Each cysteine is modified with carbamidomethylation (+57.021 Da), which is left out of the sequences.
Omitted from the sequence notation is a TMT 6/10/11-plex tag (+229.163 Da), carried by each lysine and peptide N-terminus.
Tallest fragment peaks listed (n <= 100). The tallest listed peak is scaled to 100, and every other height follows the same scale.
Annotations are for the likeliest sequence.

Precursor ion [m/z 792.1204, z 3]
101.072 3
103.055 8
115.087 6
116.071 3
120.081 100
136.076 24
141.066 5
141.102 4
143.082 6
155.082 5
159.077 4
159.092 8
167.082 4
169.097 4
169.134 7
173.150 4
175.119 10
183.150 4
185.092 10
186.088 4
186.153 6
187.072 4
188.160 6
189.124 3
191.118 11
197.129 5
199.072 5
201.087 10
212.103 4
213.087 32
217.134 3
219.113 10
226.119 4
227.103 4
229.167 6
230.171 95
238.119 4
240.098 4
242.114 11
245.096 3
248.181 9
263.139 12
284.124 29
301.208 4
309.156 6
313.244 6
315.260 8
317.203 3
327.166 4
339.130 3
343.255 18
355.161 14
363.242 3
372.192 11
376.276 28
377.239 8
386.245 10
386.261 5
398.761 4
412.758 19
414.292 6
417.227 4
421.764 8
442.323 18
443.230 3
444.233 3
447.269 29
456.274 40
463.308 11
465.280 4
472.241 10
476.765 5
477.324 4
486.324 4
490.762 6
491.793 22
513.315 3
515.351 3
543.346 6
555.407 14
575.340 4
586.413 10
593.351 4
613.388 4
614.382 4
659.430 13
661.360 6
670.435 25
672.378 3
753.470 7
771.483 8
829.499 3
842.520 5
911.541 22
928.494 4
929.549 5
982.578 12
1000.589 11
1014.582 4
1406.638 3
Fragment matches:
189.124  y2 +AV
472.241  y5 +PDA
829.499  y6 +K
1014.582  y9 +GGA
343.255  b1 +L
442.323  b2 +V
555.407  b3 +L
670.435  b4 +D
771.483  b5 +T
842.520  b6 +A
929.549  b7 +S
1000.589  b8 +A
753.470  b5-H2O
911.541  b7-H2O
982.578  b8-H2O
315.260  a1
186.088  internal AGG
284.124  internal PDA
355.161  internal PDAA
486.324  internal GAK
543.346  internal GGAK
120.081  F immonium
230.171  cleaved tag
Putative peptide: LVLDTASAFAAAGGAKPDAAV, probability 99%
Modified residues: only the fixed ones | Formula: C101[13C]8H178N24[15N]2O32 | Intensity explained: 42% | Precursor neutral mass: 2373.339 Da | Specificity: one end was not made by the enzyme

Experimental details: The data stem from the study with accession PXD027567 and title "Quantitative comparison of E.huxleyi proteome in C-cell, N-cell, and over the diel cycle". This sample is of Emiliania huxleyi origin. The protease here was trypsin. Note that the data were acquired on Q Exactive HF with HCD fragmentation.